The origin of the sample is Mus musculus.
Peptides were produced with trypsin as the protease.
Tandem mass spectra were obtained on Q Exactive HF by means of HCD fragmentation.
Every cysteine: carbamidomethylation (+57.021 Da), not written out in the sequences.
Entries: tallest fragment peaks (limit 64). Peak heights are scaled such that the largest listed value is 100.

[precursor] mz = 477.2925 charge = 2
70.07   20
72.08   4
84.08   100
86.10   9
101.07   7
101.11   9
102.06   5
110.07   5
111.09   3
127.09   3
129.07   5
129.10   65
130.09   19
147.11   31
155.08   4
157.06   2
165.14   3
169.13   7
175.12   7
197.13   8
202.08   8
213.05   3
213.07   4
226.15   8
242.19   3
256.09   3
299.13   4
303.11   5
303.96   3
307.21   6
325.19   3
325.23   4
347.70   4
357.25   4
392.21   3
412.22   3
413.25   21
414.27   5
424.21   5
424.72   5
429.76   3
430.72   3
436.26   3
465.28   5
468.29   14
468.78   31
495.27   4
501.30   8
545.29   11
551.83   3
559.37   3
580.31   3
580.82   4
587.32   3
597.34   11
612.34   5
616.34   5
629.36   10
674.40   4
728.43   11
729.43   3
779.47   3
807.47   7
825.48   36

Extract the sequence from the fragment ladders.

The precursor appears at m/z 477.2925 with charge 2+; its neutral mass is 952.570 Da.

The y ions, taken from the C-terminus, build up from water plus a proton (19.018):
y1 147.11: +128.09 = K
y3 357.25: +210.14 = maybe L/I + P; order not shown
y4 414.27: +57.02 = G
y5 501.30: +87.03 = S
y6 629.36: +128.06 = Q
y7 728.43: +99.07 = V
y8 825.48: +97.05 = P
From the final y ion to the whole peptide (MH+): 128.10 = K

Reading from the N-terminal end, the b series starts at a proton (1.007):
b2 226.15: +225.14 = maybe K + P; order not shown
b3 325.23: +99.08 = V
b? 597.34: +272.11 = a gap (residues unknown)
b? 807.47: +210.13 = maybe L/I + P; order not shown
From the final b ion to the full peptide (MH+, water subtracted): 128.10 = K

Reading, N- to C-terminus: KPVQSG(210.13 Da)K (unresolved stretches are given as masses).

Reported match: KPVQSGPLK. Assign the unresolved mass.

PL accounts for the 210.13 gap (calc. 210.137).
Peptide mass: 952.571 Da (calculated).

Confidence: secure, 99%
Peak annotations: imm P = 70.07, imm V = 72.08, imm K-NH3 = 84.08, imm L/I = 86.10, imm Q = 101.07, a1 = 101.11, GP-CO internal = 127.09, y1-H2O = 129.10, y1-NH3 = 130.09, y1 = 147.11, GP internal = 155.08, PV-CO internal = 169.13, PV internal = 197.13, b2 = 226.15, y2-H2O = 242.19, b3-H2O = 307.21, PVQ internal = 325.19, b3 = 325.23, b7^2 = 347.70, y3 = 357.25, y8^2 = 413.25, y4 = 414.27, b4-NH3 = 436.26, parent-H2O^2 = 468.29, parent-NH3^2 = 468.78, y5 = 501.30, b6-NH3 = 580.31, b6 = 597.34, y6-NH3 = 612.34, y6 = 629.36, y7 = 728.43, b8 = 807.47, y8 = 825.48